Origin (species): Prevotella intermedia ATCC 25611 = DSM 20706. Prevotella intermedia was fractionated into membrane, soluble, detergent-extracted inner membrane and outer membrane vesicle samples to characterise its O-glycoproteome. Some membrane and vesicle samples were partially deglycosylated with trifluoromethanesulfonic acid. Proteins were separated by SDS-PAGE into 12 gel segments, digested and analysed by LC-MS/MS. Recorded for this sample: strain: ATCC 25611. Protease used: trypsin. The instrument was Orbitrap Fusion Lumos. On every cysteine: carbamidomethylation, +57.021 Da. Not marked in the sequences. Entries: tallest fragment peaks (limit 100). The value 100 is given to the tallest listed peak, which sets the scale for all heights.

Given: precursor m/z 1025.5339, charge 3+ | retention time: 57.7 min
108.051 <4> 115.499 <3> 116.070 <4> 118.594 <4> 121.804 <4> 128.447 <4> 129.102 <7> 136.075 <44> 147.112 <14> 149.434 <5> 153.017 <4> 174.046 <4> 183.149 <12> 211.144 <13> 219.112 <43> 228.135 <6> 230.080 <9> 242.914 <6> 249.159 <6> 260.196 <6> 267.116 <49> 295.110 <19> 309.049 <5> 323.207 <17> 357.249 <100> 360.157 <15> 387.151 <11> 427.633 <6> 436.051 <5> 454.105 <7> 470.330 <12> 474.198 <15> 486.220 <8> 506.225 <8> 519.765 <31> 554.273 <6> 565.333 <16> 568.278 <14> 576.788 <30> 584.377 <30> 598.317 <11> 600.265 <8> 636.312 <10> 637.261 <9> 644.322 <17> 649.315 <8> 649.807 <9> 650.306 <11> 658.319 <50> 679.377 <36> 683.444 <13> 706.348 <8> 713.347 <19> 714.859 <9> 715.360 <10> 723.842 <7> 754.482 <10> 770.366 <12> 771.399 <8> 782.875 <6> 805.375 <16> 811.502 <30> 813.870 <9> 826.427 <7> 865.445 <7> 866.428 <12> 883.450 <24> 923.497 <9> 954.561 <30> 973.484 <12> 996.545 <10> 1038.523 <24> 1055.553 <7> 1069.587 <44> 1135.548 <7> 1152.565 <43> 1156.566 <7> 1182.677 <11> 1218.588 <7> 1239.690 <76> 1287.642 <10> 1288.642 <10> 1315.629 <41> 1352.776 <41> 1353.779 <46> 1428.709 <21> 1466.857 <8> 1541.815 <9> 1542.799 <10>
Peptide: YMPPKLENPFDNYIIGLDE[Methyl]GAVNIPLK, probability 0.45; or YMPPKLENPFDNYILGLDE[Methyl]GAVNIPLK, probability 0.45
What each peak is, assuming the first: 357.249 y3; 1239.690 y12; 267.116 a2; 1353.779 y13 13C; 136.075 immonium Y; 1069.587 y10; 1352.776 y13; 679.377 int PPKLEN; 954.561 y9; 584.377 y5; 811.502 y8; 295.110 b2; 323.207 int PPK; 565.333 int PPKLE; 805.375 b13(2+); 360.157 int PFD; 474.198 int NPFD; 147.112 y1; 683.444 y6; 211.144 int IP; 470.330 y4; 183.149 int IP-28; 973.484 b8; 387.151 int DE[Methyl]GA; 1182.677 y11; 754.482 y7; 637.261 int PFDNY; 506.225 int DNYI; 723.842 b12(2+); 129.102 y1-18; 260.196 y2; 228.135 int NI